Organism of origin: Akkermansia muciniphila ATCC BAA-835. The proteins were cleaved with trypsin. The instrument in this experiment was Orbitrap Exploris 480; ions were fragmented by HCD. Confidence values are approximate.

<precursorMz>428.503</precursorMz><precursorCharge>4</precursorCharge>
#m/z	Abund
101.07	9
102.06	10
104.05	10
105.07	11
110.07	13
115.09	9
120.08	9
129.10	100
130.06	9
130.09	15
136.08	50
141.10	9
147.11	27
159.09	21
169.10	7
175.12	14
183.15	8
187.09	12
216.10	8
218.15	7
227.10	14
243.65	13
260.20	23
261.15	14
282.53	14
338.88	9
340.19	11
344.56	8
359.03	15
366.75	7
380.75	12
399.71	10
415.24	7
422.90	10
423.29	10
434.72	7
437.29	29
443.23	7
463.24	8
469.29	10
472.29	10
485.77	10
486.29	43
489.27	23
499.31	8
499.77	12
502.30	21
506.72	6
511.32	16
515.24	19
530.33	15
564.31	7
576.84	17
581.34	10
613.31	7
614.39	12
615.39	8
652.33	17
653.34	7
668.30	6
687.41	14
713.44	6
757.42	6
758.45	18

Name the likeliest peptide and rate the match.
SQKHYLQLVKPELK
Confidence: very strong

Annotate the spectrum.
- immonium Q, 101.07
- immonium E, 102.06
- immonium H, 110.07
- y1-H2O, 129.10
- y1-NH3, 130.09
- immonium Y, 136.08
- y1, 147.11
- b2, 216.10
- y4++, 243.65
- y2, 260.20
- int(PEL), 340.19
- b7-NH3++, 434.72
- b7++, 443.23
- b4-H2O, 463.24
- y8-NH3++, 469.29
- y4, 486.29
- y12+++, 499.31
- b8++, 499.77
- y5, 614.39

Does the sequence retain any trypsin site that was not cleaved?
1: after K3.